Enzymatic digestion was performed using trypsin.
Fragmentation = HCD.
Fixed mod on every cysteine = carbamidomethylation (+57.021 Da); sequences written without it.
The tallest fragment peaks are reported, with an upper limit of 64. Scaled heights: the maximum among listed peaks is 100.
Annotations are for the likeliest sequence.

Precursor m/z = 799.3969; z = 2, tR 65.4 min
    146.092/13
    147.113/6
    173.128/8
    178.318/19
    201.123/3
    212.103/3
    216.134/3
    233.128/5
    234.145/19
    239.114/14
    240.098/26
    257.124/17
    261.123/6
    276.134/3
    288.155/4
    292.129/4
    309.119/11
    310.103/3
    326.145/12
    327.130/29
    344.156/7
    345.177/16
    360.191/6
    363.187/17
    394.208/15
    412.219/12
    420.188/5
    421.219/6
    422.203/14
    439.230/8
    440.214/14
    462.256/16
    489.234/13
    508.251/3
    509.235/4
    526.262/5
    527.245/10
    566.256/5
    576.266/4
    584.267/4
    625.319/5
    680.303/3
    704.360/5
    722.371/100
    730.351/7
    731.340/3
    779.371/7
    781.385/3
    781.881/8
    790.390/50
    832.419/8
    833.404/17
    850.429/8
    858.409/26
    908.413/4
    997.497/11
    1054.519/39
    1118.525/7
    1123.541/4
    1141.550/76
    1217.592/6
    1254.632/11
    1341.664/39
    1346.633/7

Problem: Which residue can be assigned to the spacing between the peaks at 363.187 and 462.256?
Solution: Observed difference: 99.069. Matching residue: valine (V). Residue mass: 99.068.

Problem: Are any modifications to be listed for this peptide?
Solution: No, there is none to report.

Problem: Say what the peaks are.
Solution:
m/z 147.113: y1+
m/z 234.145: y2+
m/z 363.187: y3+
m/z 462.256: y4+
m/z 625.319: y5+
m/z 722.371: y6+
m/z 850.429: y7+
m/z 997.497: y8+
m/z 1054.519: y9+
m/z 1141.550: y10+
m/z 1254.632: y11+
m/z 1341.664: y12+
m/z 257.124: b2+
m/z 344.156: b3+
m/z 216.134: y2-H2O+
m/z 345.177: y3-H2O+
m/z 704.360: y6-H2O+
m/z 832.419: y7-H2O+
m/z 833.404: y7-NH3+
m/z 1123.541: y10-H2O+
m/z 239.114: b2-H2O+
m/z 240.098: b2-NH3+
m/z 326.145: b3-H2O+
m/z 327.130: b3-NH3+
m/z 439.230: b4-H2O+
m/z 440.214: b4-NH3+
m/z 526.262: b5-H2O+
m/z 527.245: b5-NH3+
m/z 584.267: b6-NH3+
m/z 730.351: b7-H2O+
m/z 731.340: b7-NH3+
m/z 858.409: b8-H2O+
m/z 1118.525: b10-H2O+
m/z 1217.592: b11-H2O+
m/z 1346.633: b12-H2O+
m/z 790.390: parent-H2O++
m/z 173.128: int. SI-CO
m/z 201.123: int. SI
m/z 233.128: int. PY-CO
m/z 261.123: int. PY
m/z 276.134: int. FQ
m/z 288.155: int. SIS
m/z 292.129: int. SGF
m/z 360.191: int. PYV
m/z 420.188: int. SGFQ
m/z 489.234: int. PYVE
m/z 576.266: int. PYVES

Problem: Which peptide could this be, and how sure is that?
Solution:
* QQSISGFQPYVESK (confidence 0.99)

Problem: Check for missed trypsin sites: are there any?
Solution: No site was missed.

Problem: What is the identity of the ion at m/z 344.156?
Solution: The m/z 344.156 peak is b3+, meaning the first 3 residues (QQS), charge 1+.

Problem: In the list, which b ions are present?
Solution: b2 and b3.